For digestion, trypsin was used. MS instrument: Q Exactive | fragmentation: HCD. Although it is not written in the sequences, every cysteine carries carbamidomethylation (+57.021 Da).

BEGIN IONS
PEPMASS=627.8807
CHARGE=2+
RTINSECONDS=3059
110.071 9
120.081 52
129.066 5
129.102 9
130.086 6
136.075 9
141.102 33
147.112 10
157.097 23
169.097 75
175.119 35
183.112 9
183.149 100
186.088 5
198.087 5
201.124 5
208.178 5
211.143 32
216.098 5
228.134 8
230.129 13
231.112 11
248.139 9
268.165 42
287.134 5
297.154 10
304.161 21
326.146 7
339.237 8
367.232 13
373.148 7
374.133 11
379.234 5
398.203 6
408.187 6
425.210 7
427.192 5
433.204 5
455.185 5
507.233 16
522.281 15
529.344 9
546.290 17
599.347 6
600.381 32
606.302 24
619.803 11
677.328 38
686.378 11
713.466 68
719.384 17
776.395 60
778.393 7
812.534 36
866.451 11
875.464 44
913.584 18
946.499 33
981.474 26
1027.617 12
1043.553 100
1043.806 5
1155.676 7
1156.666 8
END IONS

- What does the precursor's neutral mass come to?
  1253.747 Da, calculated as (m/z − 1.00728) × 2.

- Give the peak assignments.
  175.119: y1 +R
529.344: y4 +QII
600.381: y5 +A
713.466: y6 +L
812.534: y7 +V
913.584: y8 +T
1027.617: y9 +N
1155.676: y11 +GA
157.097: b2 +VG
228.134: b3 +A
425.210: b5-H2O
129.102: a2
287.134: internal ANT

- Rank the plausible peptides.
  VGANTVLAQIIR (99%)

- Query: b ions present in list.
  b2 and b3.